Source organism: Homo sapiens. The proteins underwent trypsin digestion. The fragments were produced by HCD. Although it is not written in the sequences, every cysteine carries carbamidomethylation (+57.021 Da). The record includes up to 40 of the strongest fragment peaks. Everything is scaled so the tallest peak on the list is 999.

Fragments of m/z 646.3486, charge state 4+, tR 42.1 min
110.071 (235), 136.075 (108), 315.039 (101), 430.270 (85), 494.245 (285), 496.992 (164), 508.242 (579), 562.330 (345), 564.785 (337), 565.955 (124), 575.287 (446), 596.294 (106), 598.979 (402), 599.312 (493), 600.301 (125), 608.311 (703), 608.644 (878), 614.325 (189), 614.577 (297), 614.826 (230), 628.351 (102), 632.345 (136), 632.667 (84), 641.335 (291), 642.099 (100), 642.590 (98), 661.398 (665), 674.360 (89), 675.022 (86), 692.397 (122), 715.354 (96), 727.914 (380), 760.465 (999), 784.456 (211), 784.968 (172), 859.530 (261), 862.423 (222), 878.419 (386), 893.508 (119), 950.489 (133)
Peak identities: 562.330 -> y5, 661.398 -> y6 +V, 760.465 -> y7 +V, 859.530 -> y8 +V, 430.270 -> y8++, 628.351 -> y12++, 692.397 -> y13++ +K, 727.914 -> y14++ +A, 784.456 -> y15++ +L, 715.354 -> b7, 878.419 -> b8 +Y, 508.242 -> b9++ +H, 564.785 -> b10++ +L, 600.301 -> b11++ +A, 862.423 -> b16++, 575.287 -> b16+++, 608.311 -> b17+++ +V, 641.335 -> b18+++ +V, 674.360 -> b19+++ +V, 642.099 -> precursor-NH3++++, 110.071 -> imm. H, 136.075 -> imm. Y, 608.644 -> b17+++ 13C
Match: GIGREMAYHLAKMGAHVVVTARSK
Confidence in the match: fairly high
Monoisotopic mass: 2581.3734 Da
Share of listed intensity explained: 71%
Source protein: 11-beta-hydroxysteroid dehydrogenase 1 (HSD11B1, P28845)
Protein positions: 45-68
Protein's organism: Homo sapiens
Order not fixed by the main ion series: G1-A7, M13-H16, T20-K24